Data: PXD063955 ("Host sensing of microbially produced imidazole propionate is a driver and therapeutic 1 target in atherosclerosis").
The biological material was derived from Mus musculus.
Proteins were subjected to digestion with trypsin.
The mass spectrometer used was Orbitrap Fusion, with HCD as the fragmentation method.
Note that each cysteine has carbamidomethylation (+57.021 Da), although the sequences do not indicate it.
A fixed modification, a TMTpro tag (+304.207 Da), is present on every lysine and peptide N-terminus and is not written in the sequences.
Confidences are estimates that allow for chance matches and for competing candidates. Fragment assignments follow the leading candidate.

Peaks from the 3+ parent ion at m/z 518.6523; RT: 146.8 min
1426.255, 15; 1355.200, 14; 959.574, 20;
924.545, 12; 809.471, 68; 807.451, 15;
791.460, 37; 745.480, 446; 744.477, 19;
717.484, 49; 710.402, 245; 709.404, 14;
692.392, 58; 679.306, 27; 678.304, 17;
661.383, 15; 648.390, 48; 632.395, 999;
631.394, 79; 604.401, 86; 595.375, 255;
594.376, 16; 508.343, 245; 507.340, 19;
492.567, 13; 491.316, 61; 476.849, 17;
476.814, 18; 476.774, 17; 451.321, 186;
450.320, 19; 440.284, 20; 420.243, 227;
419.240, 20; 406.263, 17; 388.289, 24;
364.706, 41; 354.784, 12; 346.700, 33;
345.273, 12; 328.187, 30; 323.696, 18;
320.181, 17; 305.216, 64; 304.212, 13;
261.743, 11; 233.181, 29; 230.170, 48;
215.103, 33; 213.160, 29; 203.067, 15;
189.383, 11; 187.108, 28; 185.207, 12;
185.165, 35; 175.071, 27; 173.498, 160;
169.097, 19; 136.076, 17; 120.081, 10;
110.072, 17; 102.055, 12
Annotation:
* 451.321 = y1 +K
* 508.343 = y2 +G
* 595.375 = y3 +S
* 710.402 = y4 +D
* 809.471 = y5 +V
* 420.243 = b1 +D
* 632.395 = b3 +VI
* 745.480 = b4 +I
* 959.574 = b6 +VD
* 692.392 = y4-H2O
* 346.700 = y4-H2O^2+
* 791.460 = y5-H2O
* 491.316 = a2
* 604.401 = a3
* 717.484 = a4
* 175.071 = int DS-CO
* 185.165 = int VI-CO
* 187.108 = int VD-CO
* 203.067 = int DS
* 213.160 = int VI
* 215.103 = int VD
* 328.187 = int IVD
* 305.216 = intact tag
Call: DVIIVDSGK
Certainty: 0.99
Elemental formula: C57[13C]14H122N12[15N]4O21 | Mass error: +1.9 ppm | Intensity explained: 78% | Protein match: Peptidyl-prolyl cis-trans isomerase B (Ppib, P24369) | Protein positions: 196-204 | Precursor neutral mass: 1552.935 Da | Order not shown by the fragments: V2-I3